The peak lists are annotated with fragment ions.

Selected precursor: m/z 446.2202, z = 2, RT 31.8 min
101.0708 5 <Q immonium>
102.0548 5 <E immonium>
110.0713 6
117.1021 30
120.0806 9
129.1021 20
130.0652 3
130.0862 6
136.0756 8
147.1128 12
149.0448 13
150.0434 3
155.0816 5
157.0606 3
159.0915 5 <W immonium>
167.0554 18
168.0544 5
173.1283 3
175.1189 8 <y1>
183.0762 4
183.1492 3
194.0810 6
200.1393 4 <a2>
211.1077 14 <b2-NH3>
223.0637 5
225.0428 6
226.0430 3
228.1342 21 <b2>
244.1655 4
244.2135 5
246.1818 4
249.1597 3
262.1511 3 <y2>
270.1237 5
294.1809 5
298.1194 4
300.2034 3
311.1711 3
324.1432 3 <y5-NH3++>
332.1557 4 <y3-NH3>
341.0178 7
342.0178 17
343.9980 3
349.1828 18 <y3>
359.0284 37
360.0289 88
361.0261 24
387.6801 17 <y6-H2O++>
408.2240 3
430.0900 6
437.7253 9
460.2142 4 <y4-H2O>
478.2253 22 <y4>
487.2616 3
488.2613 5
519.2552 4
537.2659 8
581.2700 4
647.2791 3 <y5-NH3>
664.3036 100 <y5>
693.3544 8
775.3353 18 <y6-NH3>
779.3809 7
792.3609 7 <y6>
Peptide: VQWESSR (99%)
Modified residues: none
Chemical formula: C38H58N12O13
Monoisotopic mass: 890.4246 Da
Precursor mass error: +1.4 ppm
Explained intensity: 37%
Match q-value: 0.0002

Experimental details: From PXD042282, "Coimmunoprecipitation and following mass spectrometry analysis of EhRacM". The sample originates from Entamoeba histolytica HM-1:IMSS. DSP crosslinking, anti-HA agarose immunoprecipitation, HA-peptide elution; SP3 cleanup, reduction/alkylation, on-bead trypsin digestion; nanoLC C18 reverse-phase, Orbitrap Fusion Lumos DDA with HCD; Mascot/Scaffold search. Sample details: strain: HM-1:IMSS; material: trophozoites; genotype: HA-EhRacM overexpression; treatment: DSP crosslinking; medium: BIS medium; extract: anti-HA co-immunoprecipitation eluate. Proteins were proteolysed with trypsin. Data acquired on Orbitrap Fusion Lumos.